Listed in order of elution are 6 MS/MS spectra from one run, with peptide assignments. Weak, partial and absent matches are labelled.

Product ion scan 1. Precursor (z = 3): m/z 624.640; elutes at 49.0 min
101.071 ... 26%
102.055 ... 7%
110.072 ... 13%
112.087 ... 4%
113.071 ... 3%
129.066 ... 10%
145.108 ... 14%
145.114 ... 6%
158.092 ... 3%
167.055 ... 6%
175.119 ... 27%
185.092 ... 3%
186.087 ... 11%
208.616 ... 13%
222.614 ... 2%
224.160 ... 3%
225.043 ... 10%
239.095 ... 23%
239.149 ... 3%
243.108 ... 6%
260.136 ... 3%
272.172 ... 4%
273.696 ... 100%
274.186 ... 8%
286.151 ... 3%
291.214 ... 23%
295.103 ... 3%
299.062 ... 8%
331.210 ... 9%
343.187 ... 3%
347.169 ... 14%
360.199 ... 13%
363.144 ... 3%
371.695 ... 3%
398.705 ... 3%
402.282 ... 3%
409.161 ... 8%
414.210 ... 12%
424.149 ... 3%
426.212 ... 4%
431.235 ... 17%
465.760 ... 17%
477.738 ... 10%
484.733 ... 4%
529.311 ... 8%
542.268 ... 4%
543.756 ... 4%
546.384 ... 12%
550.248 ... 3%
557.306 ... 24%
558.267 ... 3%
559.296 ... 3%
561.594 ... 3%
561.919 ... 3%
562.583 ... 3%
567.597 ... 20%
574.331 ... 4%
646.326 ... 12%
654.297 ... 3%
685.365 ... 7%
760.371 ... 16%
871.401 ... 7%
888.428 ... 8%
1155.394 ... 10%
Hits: {"[iTRAQ4plex]-DSPLQGGGQQNSQAGQR": "almost certain"}
Mods: an iTRAQ 4-plex tag on the N-terminus
Theoretical neutral mass: 1870.9004 Da
Cleavages seen: 11 of 16
Order not shown by the fragments: P3-L4, G6-Q9, G15-Q16
Ion assignments:
101.071 ... 26% [imm(Q)]
102.055 ... 7% [?]
110.072 ... 13% [?]
112.087 ... 4% [imm(R-NH3)]
113.071 ... 3% [?]
129.066 ... 10% [?]
145.108 ... 14% [tag ion]
145.114 ... 6% [?]
158.092 ... 3% [y1-NH3]
167.055 ... 6% [?]
175.119 ... 27% [y1]
185.092 ... 3% [?]
186.087 ... 11% [?]
208.616 ... 13% [?]
222.614 ... 2% [?]
224.160 ... 3% [?]
225.043 ... 10% [?]
239.095 ... 23% [?]
239.149 ... 3% [?]
243.108 ... 6% [internal QGG]
260.136 ... 3% [b1]
272.172 ... 4% [?]
273.696 ... 100% [?]
274.186 ... 8% [?]
286.151 ... 3% [y2-NH3]
291.214 ... 23% [?]
295.103 ... 3% [?]
299.062 ... 8% [?]
331.210 ... 9% [?]
343.187 ... 3% [?]
347.169 ... 14% [b2]
360.199 ... 13% [y3]
363.144 ... 3% [?]
371.695 ... 3% [?]
398.705 ... 3% [?]
402.282 ... 3% [?]
409.161 ... 8% [?]
414.210 ... 12% [y4-NH3]
424.149 ... 3% [?]
426.212 ... 4% [b3-H2O]
431.235 ... 17% [y4]
465.760 ... 17% [?]
477.738 ... 10% [?]
484.733 ... 4% [?]
529.311 ... 8% [a4]
542.268 ... 4% [y5-NH3]
543.756 ... 4% [?]
546.384 ... 12% [?]
550.248 ... 3% [?]
557.306 ... 24% [b4]
558.267 ... 3% [?]
559.296 ... 3% [y5]
561.594 ... 3% [?]
561.919 ... 3% [?]
562.583 ... 3% [?]
567.597 ... 20% [?]
574.331 ... 4% [?]
646.326 ... 12% [y6]
654.297 ... 3% [?]
685.365 ... 7% [b5]
760.371 ... 16% [y7]
871.401 ... 7% [y8-NH3]
888.428 ... 8% [y8]
1155.394 ... 10% [?]

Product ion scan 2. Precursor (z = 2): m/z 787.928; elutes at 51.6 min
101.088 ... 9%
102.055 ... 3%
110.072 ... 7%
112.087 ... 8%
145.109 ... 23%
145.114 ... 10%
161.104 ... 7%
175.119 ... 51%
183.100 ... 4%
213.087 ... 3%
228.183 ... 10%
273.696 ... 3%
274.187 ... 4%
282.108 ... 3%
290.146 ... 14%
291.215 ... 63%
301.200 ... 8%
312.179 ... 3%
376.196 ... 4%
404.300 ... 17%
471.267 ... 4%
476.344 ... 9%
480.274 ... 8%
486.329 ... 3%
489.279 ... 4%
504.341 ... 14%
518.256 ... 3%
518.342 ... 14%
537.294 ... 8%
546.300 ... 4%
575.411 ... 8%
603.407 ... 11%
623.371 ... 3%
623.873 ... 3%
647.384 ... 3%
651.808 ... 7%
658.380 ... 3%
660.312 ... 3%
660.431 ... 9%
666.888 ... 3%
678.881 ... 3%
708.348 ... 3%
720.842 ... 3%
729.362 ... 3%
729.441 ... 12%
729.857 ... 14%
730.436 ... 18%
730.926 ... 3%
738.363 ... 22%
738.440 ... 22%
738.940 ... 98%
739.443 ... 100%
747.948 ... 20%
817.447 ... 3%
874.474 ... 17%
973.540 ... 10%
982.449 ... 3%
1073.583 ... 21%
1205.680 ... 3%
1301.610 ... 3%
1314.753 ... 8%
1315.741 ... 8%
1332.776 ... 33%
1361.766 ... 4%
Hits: {"[iTRAQ4plex]-SK[iTRAQ4plex]VGS[Phospho]TENIK[iTRAQ4plex]": "more likely than not", "[iTRAQ4plex]-SK[iTRAQ4plex]VGST[Phospho]ENIK[iTRAQ4plex]": "less likely"}
Ion assignments (top candidate):
101.088 ... 9% [?]
102.055 ... 3% [imm(E)]
110.072 ... 7% [?]
112.087 ... 8% [?]
145.109 ... 23% [tag ion]
145.114 ... 10% [?]
161.104 ... 7% [?]
175.119 ... 51% [?]
183.100 ... 4% [?]
213.087 ... 3% [?]
228.183 ... 10% [?]
273.696 ... 3% [?]
274.187 ... 4% [y1-NH3]
282.108 ... 3% [?]
290.146 ... 14% [?]
291.215 ... 63% [y1]
301.200 ... 8% [?]
312.179 ... 3% [?]
376.196 ... 4% [?]
404.300 ... 17% [y2]
471.267 ... 4% [?]
476.344 ... 9% [a2]
480.274 ... 8% [b7-H3PO4^2+]
486.329 ... 3% [b2-H2O]
489.279 ... 4% [?]
504.341 ... 14% [b2]
518.256 ... 3% [?]
518.342 ... 14% [y3]
537.294 ... 8% [b8-H3PO4^2+]
546.300 ... 4% [?]
575.411 ... 8% [a3]
603.407 ... 11% [b3]
623.371 ... 3% [y9-H3PO4^2+]
623.873 ... 3% [y9-H3PO4^2+ M+1]
647.384 ... 3% [y4]
651.808 ... 7% [?]
658.380 ... 3% [?]
660.312 ... 3% [?]
660.431 ... 9% [b4]
666.888 ... 3% [?]
678.881 ... 3% [?]
708.348 ... 3% [?]
720.842 ... 3% [?]
729.362 ... 3% [?]
729.441 ... 12% [?]
729.857 ... 14% [?]
730.436 ... 18% [?]
730.926 ... 3% [?]
738.363 ... 22% [?]
738.440 ... 22% [?]
738.940 ... 98% [precursor-H3PO4^2+]
739.443 ... 100% [precursor-H3PO4^2+ M+1]
747.948 ... 20% [?]
817.447 ... 3% [y6-H3PO4]
874.474 ... 17% [y7-H3PO4]
973.540 ... 10% [y8-H3PO4]
982.449 ... 3% [?]
1073.583 ... 21% [b8-H3PO4]
1205.680 ... 3% [?]
1301.610 ... 3% [?]
1314.753 ... 8% [?]
1315.741 ... 8% [?]
1332.776 ... 33% [?]
1361.766 ... 4% [?]

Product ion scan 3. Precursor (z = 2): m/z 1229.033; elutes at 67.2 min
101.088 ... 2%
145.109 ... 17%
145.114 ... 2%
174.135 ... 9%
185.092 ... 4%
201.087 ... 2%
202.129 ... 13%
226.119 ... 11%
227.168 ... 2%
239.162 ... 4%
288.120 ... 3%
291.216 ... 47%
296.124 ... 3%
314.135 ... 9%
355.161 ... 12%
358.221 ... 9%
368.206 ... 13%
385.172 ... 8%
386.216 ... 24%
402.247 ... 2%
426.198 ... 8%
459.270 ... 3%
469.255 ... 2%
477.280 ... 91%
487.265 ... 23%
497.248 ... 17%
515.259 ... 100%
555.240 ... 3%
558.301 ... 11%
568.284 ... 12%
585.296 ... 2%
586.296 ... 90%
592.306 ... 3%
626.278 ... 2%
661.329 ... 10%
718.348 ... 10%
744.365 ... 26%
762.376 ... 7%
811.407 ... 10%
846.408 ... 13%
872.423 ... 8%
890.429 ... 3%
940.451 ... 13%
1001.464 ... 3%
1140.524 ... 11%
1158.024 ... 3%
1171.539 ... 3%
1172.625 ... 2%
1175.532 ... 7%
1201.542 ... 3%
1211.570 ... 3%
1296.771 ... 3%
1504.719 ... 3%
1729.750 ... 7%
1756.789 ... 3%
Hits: {"[iTRAQ4plex]-GPSEAPQEAEAEEGATS[Phospho]DGEK[iTRAQ4plex]": "highly likely", "[iTRAQ4plex]-GPSEAPQEAEAEEGAT[Phospho]SDGEK[iTRAQ4plex]": "less likely"}
Mods: an iTRAQ 4-plex tag on the N-terminus, phosphorylation on S17 and an iTRAQ 4-plex tag on K21
Theoretical neutral mass: 2456.0472 Da
Cleavages seen: 11 of 20
Order not shown by the fragments: P2-S3, P6-Q7, A9-E10, E12-S17, G19-E20
Ion assignments (top candidate):
101.088 ... 2% [?]
145.109 ... 17% [tag ion]
145.114 ... 2% [?]
174.135 ... 9% [a1]
185.092 ... 4% [internal PS]
201.087 ... 2% [internal EA]
202.129 ... 13% [b1]
226.119 ... 11% [internal PQ]
227.168 ... 2% [?]
239.162 ... 4% [?]
288.120 ... 3% [internal SEA]
291.216 ... 47% [y1]
296.124 ... 3% [internal PSE-H2O]
314.135 ... 9% [internal PSE]
355.161 ... 12% [internal PQE]
358.221 ... 9% [a3]
368.206 ... 13% [b3-H2O]
385.172 ... 8% [internal PSEA]
386.216 ... 24% [b3]
402.247 ... 2% [y2-H2O]
426.198 ... 8% [internal EAPQ]
459.270 ... 3% [y3-H2O]
469.255 ... 2% [?]
477.280 ... 91% [y3]
487.265 ... 23% [a4]
497.248 ... 17% [b4-H2O]
515.259 ... 100% [b4]
555.240 ... 3% [internal PQEAE]
558.301 ... 11% [a5]
568.284 ... 12% [b5-H2O]
585.296 ... 2% [?]
586.296 ... 90% [b5]
592.306 ... 3% [y4]
626.278 ... 2% [internal PQEAEA]
661.329 ... 10% [y5-H3PO4]
718.348 ... 10% [?]
744.365 ... 26% [?]
762.376 ... 7% [y6-H3PO4]
811.407 ... 10% [b7]
846.408 ... 13% [?]
872.423 ... 8% [?]
890.429 ... 3% [y8-H3PO4]
940.451 ... 13% [b8]
1001.464 ... 3% [?]
1140.524 ... 11% [b10]
1158.024 ... 3% [?]
1171.539 ... 3% [?]
1172.625 ... 2% [?]
1175.532 ... 7% [?]
1201.542 ... 3% [?]
1211.570 ... 3% [b11]
1296.771 ... 3% [?]
1504.719 ... 3% [?]
1729.750 ... 7% [?]
1756.789 ... 3% [?]

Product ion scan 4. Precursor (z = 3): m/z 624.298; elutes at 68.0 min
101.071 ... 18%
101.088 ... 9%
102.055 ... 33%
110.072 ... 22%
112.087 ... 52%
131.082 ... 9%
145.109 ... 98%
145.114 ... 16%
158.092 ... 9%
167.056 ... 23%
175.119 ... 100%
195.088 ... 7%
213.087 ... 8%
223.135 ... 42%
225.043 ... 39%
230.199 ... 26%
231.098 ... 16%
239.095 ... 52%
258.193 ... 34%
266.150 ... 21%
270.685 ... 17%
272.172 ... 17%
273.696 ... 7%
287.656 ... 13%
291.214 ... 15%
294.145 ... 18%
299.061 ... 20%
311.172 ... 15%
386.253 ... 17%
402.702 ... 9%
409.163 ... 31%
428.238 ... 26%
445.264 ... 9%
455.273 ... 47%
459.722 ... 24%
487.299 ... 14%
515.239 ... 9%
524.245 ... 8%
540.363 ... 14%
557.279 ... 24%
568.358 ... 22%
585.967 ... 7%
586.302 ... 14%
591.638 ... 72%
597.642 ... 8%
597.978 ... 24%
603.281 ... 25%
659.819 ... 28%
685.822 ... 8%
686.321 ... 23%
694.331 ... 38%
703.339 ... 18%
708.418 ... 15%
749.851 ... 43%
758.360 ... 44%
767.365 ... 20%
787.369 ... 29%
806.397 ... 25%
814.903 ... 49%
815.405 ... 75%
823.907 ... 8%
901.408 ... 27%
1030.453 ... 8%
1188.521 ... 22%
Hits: {"[iTRAQ4plex]-LQS[Phospho]IGTENTEENRR": "almost certain"}
Mods: an iTRAQ 4-plex tag on the N-terminus and phosphorylation on S3
Theoretical neutral mass: 1869.8704 Da
Cleavages seen: 10 of 13
Order not shown by the fragments: G5-T6, T9-E10, N12-R13
Ion assignments:
101.071 ... 18% [imm(Q)]
101.088 ... 9% [?]
102.055 ... 33% [imm(E)]
110.072 ... 22% [?]
112.087 ... 52% [imm(R-NH3)]
131.082 ... 9% [?]
145.109 ... 98% [tag ion]
145.114 ... 16% [?]
158.092 ... 9% [y1-NH3]
167.056 ... 23% [?]
175.119 ... 100% [y1]
195.088 ... 7% [?]
213.087 ... 8% [internal TE-H2O]
223.135 ... 42% [y3^2+]
225.043 ... 39% [?]
230.199 ... 26% [a1]
231.098 ... 16% [internal TE]
239.095 ... 52% [?]
258.193 ... 34% [b1]
266.150 ... 21% [?]
270.685 ... 17% [?]
272.172 ... 17% [?]
273.696 ... 7% [?]
287.656 ... 13% [y4^2+]
291.214 ... 15% [?]
294.145 ... 18% [?]
299.061 ... 20% [?]
311.172 ... 15% [?]
386.253 ... 17% [b2]
402.702 ... 9% [y6^2+]
409.163 ... 31% [?]
428.238 ... 26% [y3-NH3]
445.264 ... 9% [y3]
455.273 ... 47% [b3-H3PO4]
459.722 ... 24% [y7^2+]
487.299 ... 14% [?]
515.239 ... 9% [y8-H2O^2+]
524.245 ... 8% [y8^2+]
540.363 ... 14% [?]
557.279 ... 24% [y4-NH3]
568.358 ... 22% [b4-H3PO4]
585.967 ... 7% [?]
586.302 ... 14% [?]
591.638 ... 72% [precursor-H3PO4^3+]
597.642 ... 8% [?]
597.978 ... 24% [?]
603.281 ... 25% [y10^2+]
659.819 ... 28% [y11^2+]
685.822 ... 8% [?]
686.321 ... 23% [y5-NH3]
694.331 ... 38% [y12-H3PO4^2+]
703.339 ... 18% [?]
708.418 ... 15% [?]
749.851 ... 43% [?]
758.360 ... 44% [y13-H3PO4^2+]
767.365 ... 20% [?]
787.369 ... 29% [y6-NH3]
806.397 ... 25% [b6-H2O]
814.903 ... 49% [?]
815.405 ... 75% [?]
823.907 ... 8% [?]
901.408 ... 27% [y7-NH3]
1030.453 ... 8% [y8-NH3]
1188.521 ... 22% [y10-NH3]

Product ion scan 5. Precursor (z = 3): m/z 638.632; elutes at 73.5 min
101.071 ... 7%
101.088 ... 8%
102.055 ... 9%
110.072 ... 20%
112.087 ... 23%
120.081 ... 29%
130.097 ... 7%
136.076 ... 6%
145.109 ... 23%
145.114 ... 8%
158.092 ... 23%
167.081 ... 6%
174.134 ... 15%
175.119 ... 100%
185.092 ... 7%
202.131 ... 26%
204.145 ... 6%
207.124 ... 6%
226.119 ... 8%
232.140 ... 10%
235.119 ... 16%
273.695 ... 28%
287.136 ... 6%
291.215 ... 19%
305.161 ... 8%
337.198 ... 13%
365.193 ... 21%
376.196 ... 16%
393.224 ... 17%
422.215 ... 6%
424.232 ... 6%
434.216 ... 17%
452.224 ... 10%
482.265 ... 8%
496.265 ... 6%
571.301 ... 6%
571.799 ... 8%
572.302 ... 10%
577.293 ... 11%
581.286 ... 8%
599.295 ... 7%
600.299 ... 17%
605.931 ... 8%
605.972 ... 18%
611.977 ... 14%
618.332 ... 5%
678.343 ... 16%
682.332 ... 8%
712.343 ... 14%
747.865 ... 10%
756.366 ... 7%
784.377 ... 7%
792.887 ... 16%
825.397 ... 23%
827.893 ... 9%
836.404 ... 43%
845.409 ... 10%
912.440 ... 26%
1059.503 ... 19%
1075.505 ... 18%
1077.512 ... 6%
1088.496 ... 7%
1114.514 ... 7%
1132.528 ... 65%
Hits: {"[iTRAQ4plex]-SSGPQRPHS[Phospho]FSEAFR": "highly likely"}
Mods: an iTRAQ 4-plex tag on the N-terminus and phosphorylation on S9
Theoretical neutral mass: 1912.8703 Da
Cleavages seen: 6 of 14
Order not shown by the fragments: S2-G3, P4-H8, F10-E12, A13-F14
Ion assignments:
101.071 ... 7% [imm(Q)]
101.088 ... 8% [?]
102.055 ... 9% [imm(E)]
110.072 ... 20% [imm(H)]
112.087 ... 23% [imm(R-NH3)]
120.081 ... 29% [imm(F)]
130.097 ... 7% [?]
136.076 ... 6% [?]
145.109 ... 23% [tag ion]
145.114 ... 8% [?]
158.092 ... 23% [y1-NH3]
167.081 ... 6% [?]
174.134 ... 15% [?]
175.119 ... 100% [y1]
185.092 ... 7% [?]
202.131 ... 26% [?]
204.145 ... 6% [a1]
207.124 ... 6% [?]
226.119 ... 8% [?]
232.140 ... 10% [b1]
235.119 ... 16% [?]
273.695 ... 28% [?]
287.136 ... 6% [?]
291.215 ... 19% [?]
305.161 ... 8% [y2-NH3]
337.198 ... 13% [?]
365.193 ... 21% [?]
376.196 ... 16% [b3]
393.224 ... 17% [y3]
422.215 ... 6% [?]
424.232 ... 6% [?]
434.216 ... 17% [?]
452.224 ... 10% [?]
482.265 ... 8% [?]
496.265 ... 6% [b8^2+]
571.301 ... 6% [?]
571.799 ... 8% [?]
572.302 ... 10% [?]
577.293 ... 11% [?]
581.286 ... 8% [?]
599.295 ... 7% [?]
600.299 ... 17% [?]
605.931 ... 8% [?]
605.972 ... 18% [precursor-H3PO4^3+]
611.977 ... 14% [?]
618.332 ... 5% [?]
678.343 ... 16% [?]
682.332 ... 8% [?]
712.343 ... 14% [b12-H3PO4^2+]
747.865 ... 10% [b13-H3PO4^2+]
756.366 ... 7% [y6]
784.377 ... 7% [?]
792.887 ... 16% [y14-H3PO4^2+]
825.397 ... 23% [y7-H3PO4]
827.893 ... 9% [?]
836.404 ... 43% [?]
845.409 ... 10% [?]
912.440 ... 26% [?]
1059.503 ... 19% [y9-H3PO4]
1075.505 ... 18% [?]
1077.512 ... 6% [?]
1088.496 ... 7% [?]
1114.514 ... 7% [?]
1132.528 ... 65% [?]
Probably co-isolated: [iTRAQ4plex]-GYSFTTTAER/2 at m/z 638.82, with 365.193 (b2) | 452.224 (b3) | 577.293 (y5) | 599.295 (b4) | 678.343 (y6) | 912.440 (y8) | 1075.505 (y9)

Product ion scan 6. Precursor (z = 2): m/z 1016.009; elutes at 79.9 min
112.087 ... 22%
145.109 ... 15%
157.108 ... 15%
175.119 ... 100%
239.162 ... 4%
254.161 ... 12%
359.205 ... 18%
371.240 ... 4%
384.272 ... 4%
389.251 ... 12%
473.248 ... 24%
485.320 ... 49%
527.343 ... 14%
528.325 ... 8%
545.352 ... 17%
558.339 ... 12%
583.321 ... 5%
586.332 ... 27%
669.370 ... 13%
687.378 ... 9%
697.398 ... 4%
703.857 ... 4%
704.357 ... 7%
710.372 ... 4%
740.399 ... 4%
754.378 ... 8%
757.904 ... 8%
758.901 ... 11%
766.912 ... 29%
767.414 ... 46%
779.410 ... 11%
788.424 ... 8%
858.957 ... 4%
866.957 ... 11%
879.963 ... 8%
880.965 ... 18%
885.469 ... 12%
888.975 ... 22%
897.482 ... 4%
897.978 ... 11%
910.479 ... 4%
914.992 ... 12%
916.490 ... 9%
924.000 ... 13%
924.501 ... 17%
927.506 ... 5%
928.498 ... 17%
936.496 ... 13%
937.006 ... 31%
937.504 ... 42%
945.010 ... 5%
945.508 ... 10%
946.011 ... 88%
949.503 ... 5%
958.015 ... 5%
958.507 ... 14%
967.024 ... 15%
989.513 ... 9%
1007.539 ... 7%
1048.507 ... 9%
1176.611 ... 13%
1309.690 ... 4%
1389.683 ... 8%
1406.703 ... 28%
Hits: {"[iTRAQ4plex]-VDNLTYRTSPDT[Phospho]LRR": "more likely than not", "[iTRAQ4plex]-VDNLTYRTS[Phospho]PDTLRR": "less likely"}
Ion assignments (top candidate):
112.087 ... 22% [imm(R-NH3)]
145.109 ... 15% [tag ion]
157.108 ... 15% [y1-H2O]
175.119 ... 100% [y1]
239.162 ... 4% [?]
254.161 ... 12% [?]
359.205 ... 18% [b2]
371.240 ... 4% [?]
384.272 ... 4% [?]
389.251 ... 12% [?]
473.248 ... 24% [b3]
485.320 ... 49% [?]
527.343 ... 14% [y4-H3PO4]
528.325 ... 8% [?]
545.352 ... 17% [?]
558.339 ... 12% [a4]
583.321 ... 5% [?]
586.332 ... 27% [b4]
669.370 ... 13% [b5-H2O]
687.378 ... 9% [b5]
697.398 ... 4% [?]
703.857 ... 4% [b11^2+]
704.357 ... 7% [?]
710.372 ... 4% [?]
740.399 ... 4% [?]
754.378 ... 8% [?]
757.904 ... 8% [?]
758.901 ... 11% [?]
766.912 ... 29% [?]
767.414 ... 46% [?]
779.410 ... 11% [?]
788.424 ... 8% [?]
858.957 ... 4% [?]
866.957 ... 11% [?]
879.963 ... 8% [b14-H3PO4^2+]
880.965 ... 18% [?]
885.469 ... 12% [?]
888.975 ... 22% [?]
897.482 ... 4% [?]
897.978 ... 11% [?]
910.479 ... 4% [?]
914.992 ... 12% [?]
916.490 ... 9% [?]
924.000 ... 13% [?]
924.501 ... 17% [?]
927.506 ... 5% [y8-H3PO4]
928.498 ... 17% [?]
936.496 ... 13% [?]
937.006 ... 31% [?]
937.504 ... 42% [?]
945.010 ... 5% [?]
945.508 ... 10% [?]
946.011 ... 88% [?]
949.503 ... 5% [?]
958.015 ... 5% [?]
958.507 ... 14% [?]
967.024 ... 15% [precursor-H3PO4^2+]
989.513 ... 9% [b7-NH3]
1007.539 ... 7% [?]
1048.507 ... 9% [?]
1176.611 ... 13% [b9-H2O]
1309.690 ... 4% [?]
1389.683 ... 8% [b11-NH3]
1406.703 ... 28% [b11]

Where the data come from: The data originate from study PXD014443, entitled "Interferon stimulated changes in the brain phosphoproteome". Origin (species): Mus musculus. Sample details: material: primary astrocytes; extract: singly phosphorylated peptides; fraction: 2. Enzyme: trypsin. Acquisition instrument: Q Exactive.